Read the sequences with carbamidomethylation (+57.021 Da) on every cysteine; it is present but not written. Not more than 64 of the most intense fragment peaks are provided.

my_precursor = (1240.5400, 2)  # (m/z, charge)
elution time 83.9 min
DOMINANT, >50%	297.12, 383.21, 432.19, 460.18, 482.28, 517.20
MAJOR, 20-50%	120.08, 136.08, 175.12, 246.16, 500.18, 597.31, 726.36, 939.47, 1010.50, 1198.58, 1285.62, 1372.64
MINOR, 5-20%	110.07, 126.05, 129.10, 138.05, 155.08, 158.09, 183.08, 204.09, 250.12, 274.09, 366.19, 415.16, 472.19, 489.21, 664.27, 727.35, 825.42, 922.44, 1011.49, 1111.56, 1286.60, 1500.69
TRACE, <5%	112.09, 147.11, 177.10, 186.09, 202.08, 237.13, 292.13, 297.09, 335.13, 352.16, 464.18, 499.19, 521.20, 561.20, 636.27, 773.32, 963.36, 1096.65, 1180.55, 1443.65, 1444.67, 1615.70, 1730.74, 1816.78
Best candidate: [Gln->pyro-Glu]-QANYGFSNDGASSSTANVEDVHAR, firm
Modified residues: cyclisation to pyroglutamate on the N-terminus
Calculated monoisotopic mass: 2479.0636 Da
Mass error: +0.7 ppm
Cleavages seen: 18 of 23
From protein: 17S U2 SnRNP complex component HTATSF1 (HTATSF1, O43719)
Position in protein: 72-95
Precursor neutral mass: 2479.065 Da
Labelled peaks: 110.07 is immonium H, 112.09 is immonium R-NH3, 120.08 is immonium F, 136.08 is immonium Y, 155.08 is a2, 158.09 is y1-NH3, 175.12 is y1, 183.08 is b2, 186.09 is int(AN), 202.08 is int(SN), 237.13 is int(VH), 246.16 is y2, 292.13 is int(GFS), 297.12 is b3, 335.13 is int(NYG), 352.16 is int(DVH), 366.19 is y3-NH3, 383.21 is y3, 432.19 is a4, 460.18 is b4, 482.28 is y4, 489.21 is a5, 499.19 is b5-H2O, 500.18 is b5-NH3, 517.20 is b5, 597.31 is y5, 664.27 is b6, 726.36 is y6, 825.42 is y7, 922.44 is y8-NH3, 939.47 is y8, 1010.50 is y9, 1111.56 is y10, 1198.58 is y11, 1285.62 is y12, 1372.64 is y13

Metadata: Organism of origin: Homo sapiens. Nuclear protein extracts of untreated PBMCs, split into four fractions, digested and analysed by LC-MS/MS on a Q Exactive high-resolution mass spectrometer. Sample conditions: material: peripheral blood mononuclear cells; treatment: untreated control; extract: nuclear proteins; method: Q Exactive LC-MS/MS. Fragmentation type: HCD.